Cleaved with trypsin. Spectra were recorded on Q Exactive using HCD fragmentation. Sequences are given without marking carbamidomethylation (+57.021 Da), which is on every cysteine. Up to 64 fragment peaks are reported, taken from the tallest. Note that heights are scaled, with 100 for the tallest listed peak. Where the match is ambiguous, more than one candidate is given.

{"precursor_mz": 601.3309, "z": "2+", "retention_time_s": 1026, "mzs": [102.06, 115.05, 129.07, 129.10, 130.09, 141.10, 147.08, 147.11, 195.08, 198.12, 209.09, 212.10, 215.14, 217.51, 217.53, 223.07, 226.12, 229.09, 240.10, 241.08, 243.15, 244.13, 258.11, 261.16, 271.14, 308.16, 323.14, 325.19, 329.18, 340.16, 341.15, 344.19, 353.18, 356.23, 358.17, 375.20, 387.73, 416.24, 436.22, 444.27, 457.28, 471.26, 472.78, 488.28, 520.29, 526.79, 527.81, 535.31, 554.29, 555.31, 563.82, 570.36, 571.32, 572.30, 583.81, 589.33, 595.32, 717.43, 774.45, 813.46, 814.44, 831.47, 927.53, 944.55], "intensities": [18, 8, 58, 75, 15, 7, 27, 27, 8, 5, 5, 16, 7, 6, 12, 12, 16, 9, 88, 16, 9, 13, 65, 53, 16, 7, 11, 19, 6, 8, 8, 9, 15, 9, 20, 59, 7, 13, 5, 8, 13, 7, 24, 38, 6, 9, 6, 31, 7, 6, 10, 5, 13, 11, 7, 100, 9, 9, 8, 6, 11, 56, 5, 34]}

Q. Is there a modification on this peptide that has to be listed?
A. Yes. On the peptide: a diglycine remnant of ubiquitin on K4.

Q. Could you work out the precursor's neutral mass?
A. 1200.647 Da, where the mass equals 2 times (m/z − 1.00728).

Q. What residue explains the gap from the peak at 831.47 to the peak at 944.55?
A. Delta = 113.08; match: leucine or isoleucine (L/I) (residue mass 113.08).

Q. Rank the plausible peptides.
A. EQIK[GG]TLNNK (99%)

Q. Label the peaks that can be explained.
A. 102.06 = a1, 129.10 = y1-H2O, 130.09 = y1-NH3, 147.11 = y1, 215.14 = int TL, 229.09 = int NN, 240.10 = b2-H2O, 241.08 = b2-NH3, 243.15 = y2-H2O, 244.13 = y2-NH3, 258.11 = b2, 261.16 = y2, 329.18 = int TLN, 344.19 = int K[GG]T, 353.18 = b3-H2O, 356.23 = int IK[GG], 358.17 = y3-NH3, 375.20 = y3, 416.24 = y6++, 457.28 = int IK[GG]T, 471.26 = b7++, 472.78 = y7++, 488.28 = y4, 527.81 = y8-H2O++, 570.36 = int IK[GG]TL, 571.32 = y5-H2O, 572.30 = y5-NH3, 589.33 = y5, 595.32 = b4-H2O, 813.46 = y6-H2O, 814.44 = y6-NH3, 831.47 = y6, 927.53 = y7-NH3, 944.55 = y7

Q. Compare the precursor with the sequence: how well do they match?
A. Using the theoretical m/z of 601.3304, one obtains an error of +0.8 ppm.

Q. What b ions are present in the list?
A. b2 and b7.